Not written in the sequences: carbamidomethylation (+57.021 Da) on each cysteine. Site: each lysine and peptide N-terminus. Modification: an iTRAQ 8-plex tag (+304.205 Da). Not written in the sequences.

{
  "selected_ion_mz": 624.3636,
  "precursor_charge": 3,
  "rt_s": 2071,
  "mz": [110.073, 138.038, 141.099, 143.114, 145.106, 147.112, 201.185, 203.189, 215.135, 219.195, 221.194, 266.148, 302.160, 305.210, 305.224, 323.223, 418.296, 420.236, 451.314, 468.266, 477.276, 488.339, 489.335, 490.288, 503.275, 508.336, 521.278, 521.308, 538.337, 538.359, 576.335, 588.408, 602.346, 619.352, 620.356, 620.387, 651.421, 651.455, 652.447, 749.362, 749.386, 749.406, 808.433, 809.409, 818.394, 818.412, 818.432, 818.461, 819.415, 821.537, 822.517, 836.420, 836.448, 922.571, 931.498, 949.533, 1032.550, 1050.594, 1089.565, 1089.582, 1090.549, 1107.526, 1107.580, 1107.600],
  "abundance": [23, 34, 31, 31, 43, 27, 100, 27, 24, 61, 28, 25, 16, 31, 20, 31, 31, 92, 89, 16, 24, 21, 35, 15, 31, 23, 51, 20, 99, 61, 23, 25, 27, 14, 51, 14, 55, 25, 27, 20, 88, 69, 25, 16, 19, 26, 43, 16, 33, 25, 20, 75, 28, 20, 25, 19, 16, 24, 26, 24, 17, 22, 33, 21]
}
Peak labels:
ion	m/z
y1 +K	451.31
y2 +S	538.36
y5 +GII	821.54
y6 +T	922.57
b1 +N(+0.98)	420.24
b2 +T	521.28
b3 +V	620.36
b4 +E	749.41
b5 +S	836.42
b6 +I	949.53
b8 +TG	1107.58
b2-H2O	503.28
b3-H2O	602.35
b5-H2O	818.41
b5-NH3	819.42
b6-H2O	931.50
b7-H2O	1032.55
b8-H2O	1089.57
b8-NH3	1090.55
a5	808.43
intact tag	305.21
First choice: N(+0.98)TVESITGIISK
Confidence: 0.99
Molecular formula: C68[13C]14H143N19[15N]2O27; Calculated monoisotopic mass: 1870.0873 Da; Precursor mass error: -9.8 ppm; Share of listed intensity explained: 39%; Bond coverage: 10 of 11

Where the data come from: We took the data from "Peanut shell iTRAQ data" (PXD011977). The sample is from Arachis hypogaea. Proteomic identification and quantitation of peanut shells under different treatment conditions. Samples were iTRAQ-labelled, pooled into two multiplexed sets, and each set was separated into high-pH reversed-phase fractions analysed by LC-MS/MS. The sample: run type: fraction series; material: shell; extract: high-pH reversed-phase peptide fraction; itraq channels: mixed treatment conditions. Digestion was done with trypsin. Acquisition instrument: TripleTOF 5600.